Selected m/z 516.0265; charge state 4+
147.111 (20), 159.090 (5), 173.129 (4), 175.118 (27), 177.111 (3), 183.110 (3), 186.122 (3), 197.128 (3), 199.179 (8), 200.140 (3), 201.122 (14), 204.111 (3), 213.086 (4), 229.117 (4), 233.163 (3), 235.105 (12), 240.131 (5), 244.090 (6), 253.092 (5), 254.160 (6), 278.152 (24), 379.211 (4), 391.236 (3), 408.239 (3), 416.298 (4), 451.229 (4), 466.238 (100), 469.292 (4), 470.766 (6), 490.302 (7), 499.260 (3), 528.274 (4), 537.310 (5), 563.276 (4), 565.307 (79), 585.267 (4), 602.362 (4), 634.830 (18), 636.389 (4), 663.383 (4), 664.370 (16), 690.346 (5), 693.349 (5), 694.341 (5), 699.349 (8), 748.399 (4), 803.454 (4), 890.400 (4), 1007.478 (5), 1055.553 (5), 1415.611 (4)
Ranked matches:
1. RPPDVVENVDHVVDVIMK (99%)
Elemental formula: C90H149N25O28S | Precursor error: +2.1 ppm | Backbone bonds with an ion: 12 of 17 | Residues whose order the peaks leave open: R1-P2, P3-D4, N8-V9, V12-D14
Fragment ions:
147.111 20 y1
159.090 5 ?
173.129 4 ?
175.118 27 ?
177.111 3 ?
183.110 3 ?
186.122 3 ?
197.128 3 ?
199.179 8 ?
200.140 3 ?
201.122 14 internal-VE-CO
204.111 3 ?
213.086 4 internal-PD
229.117 4 internal-VE
233.163 3 ?
235.105 12 ?
240.131 5 ?
244.090 6 internal-EN
253.092 5 internal-DH
254.160 6 b2
278.152 24 y2
379.211 4 ?
391.236 3 y3
408.239 3 ?
416.298 4 ?
451.229 4 internal-VDHV
466.238 100 b4
469.292 4 ?
470.766 6 y8++
490.302 7 y4
499.260 3 ?
528.274 4 y9++
537.310 5 a5
563.276 4 ?
565.307 79 b5
585.267 4 ?
602.362 4 ?
634.830 18 y11++
636.389 4 ?
663.383 4 ?
664.370 16 b6
690.346 5 y12-H2O++
693.349 5 ?
694.341 5 ?
699.349 8 y12++
748.399 4 ?
803.454 4 y7
890.400 4 ?
1007.478 5 ?
1055.553 5 y9
1415.611 4 ?

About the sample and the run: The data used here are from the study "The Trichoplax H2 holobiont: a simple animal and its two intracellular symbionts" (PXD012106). Sample: Trichoplax sp. H2. Sample details: material: whole animals. Peptides were produced with trypsin as the protease. Peptides were fragmented with HCD and the spectra were recorded on Q Exactive.